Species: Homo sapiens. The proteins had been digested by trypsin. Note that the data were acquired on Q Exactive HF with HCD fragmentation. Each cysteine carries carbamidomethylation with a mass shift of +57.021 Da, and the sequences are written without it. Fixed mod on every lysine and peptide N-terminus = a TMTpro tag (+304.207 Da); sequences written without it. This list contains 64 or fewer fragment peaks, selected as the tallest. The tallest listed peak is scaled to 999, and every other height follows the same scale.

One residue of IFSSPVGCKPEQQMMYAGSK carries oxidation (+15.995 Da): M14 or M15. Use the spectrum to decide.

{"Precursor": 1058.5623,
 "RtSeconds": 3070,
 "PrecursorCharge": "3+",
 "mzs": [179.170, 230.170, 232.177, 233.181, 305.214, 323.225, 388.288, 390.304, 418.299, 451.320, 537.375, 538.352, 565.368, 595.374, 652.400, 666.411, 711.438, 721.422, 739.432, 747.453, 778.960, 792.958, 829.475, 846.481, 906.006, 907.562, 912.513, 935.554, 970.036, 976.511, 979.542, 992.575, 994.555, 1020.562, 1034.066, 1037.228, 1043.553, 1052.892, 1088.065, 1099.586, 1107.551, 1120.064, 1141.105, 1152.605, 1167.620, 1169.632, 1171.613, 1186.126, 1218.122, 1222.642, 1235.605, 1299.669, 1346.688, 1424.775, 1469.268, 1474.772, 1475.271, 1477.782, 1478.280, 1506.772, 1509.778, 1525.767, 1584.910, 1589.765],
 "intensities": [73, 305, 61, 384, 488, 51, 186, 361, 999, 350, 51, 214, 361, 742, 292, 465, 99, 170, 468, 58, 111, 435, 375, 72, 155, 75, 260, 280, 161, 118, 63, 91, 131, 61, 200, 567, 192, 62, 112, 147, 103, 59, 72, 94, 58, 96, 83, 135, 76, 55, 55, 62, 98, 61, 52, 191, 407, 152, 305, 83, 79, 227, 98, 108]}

The modification must be on M15, not on M14, to fit y6 at 976.511 and b14²⁺ at 1099.586. The peptide is IFSSPVGCKPEQQMM(+15.99)YAGSK, with the modification on M15.

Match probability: 99%
Annotation:
| m/z | ion |
|---|---|
| 305.214 | tag ion |
| 390.304 | a1 |
| 418.299 | b1 |
| 451.320 | y1 |
| 537.375 | a2 |
| 538.352 | y2 |
| 565.368 | b2 |
| 595.374 | y3 |
| 652.400 | b3 |
| 666.411 | y4 |
| 711.438 | a4 |
| 721.422 | b4-H2O |
| 739.432 | b4 |
| 792.958 | b9²⁺ |
| 829.475 | y5 |
| 846.481 | internal PVGCK |
| 906.006 | b11²⁺ |
| 907.562 | a6 |
| 912.513 | y6-CH4SO |
| 935.554 | b6 |
| 970.036 | b12²⁺ |
| 976.511 | y6 |
| 992.575 | b7 |
| 1034.066 | b13²⁺ |
| 1037.228 | precursor-CH4SO³⁺ |
| 1043.553 | y7-CH4SO |
| 1052.892 | precursor-NH3³⁺ |
| 1088.065 | y14-CH4SO²⁺ |
| 1099.586 | b14²⁺ |
| 1107.551 | y7 |
| 1120.064 | y14²⁺ |
| 1152.605 | b8 |
| 1171.613 | y8-CH4SO |
| 1186.126 | y16-CH4SO²⁺ |
| 1218.122 | y16²⁺ |
| 1235.605 | y8 |
| 1299.669 | y9-CH4SO |
| 1525.767 | y11-CH4SO |
| 1584.910 | b9 |
| 1589.765 | y11 |